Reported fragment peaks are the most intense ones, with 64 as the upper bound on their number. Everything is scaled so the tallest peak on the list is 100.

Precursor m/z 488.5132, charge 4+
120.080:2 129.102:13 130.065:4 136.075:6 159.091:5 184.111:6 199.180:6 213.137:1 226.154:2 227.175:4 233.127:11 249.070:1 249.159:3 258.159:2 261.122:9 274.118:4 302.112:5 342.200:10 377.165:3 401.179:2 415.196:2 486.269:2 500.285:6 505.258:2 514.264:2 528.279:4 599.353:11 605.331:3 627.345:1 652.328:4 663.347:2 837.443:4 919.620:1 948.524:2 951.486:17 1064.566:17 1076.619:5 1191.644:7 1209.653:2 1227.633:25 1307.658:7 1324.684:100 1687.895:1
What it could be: {"ILDWVPYINGKFKKDD": 0.99}
Cleavages seen: 12 of 15
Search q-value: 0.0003
Source protein: Cytochrome b-c1 complex subunit 10 (UQCR11, P07552)
Position in protein: 41-56
Taxon: Bos taurus
Measured neutral mass: 1950.024 Da
Order taken from the database: G10-K11
Peaks accounted for: {"249.070": "y2", "377.165": "y3", "505.258": "y4", "652.328": "y5", "837.443": "y7", "951.486": "y8", "1064.566": "y9", "1227.633": "y10", "1324.684": "y11", "227.175": "b2", "342.200": "b3", "528.279": "b4", "627.345": "b5", "1307.658": "y11-NH3", "199.180": "a2", "500.285": "a4", "599.353": "a5", "233.127": "PY-CO internal", "261.122": "PY internal", "274.118": "DW-CO internal", "302.112": "DW internal", "401.179": "DWV internal", "415.196": "LDW internal", "514.264": "LDWV internal", "120.080": "imm(F)", "136.075": "imm(Y)", "159.091": "imm(W)"}

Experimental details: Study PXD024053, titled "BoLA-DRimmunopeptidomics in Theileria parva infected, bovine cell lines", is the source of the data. The sample was obtained from Bos taurus. The spectra come from peptides that were not subjected to protease digestion.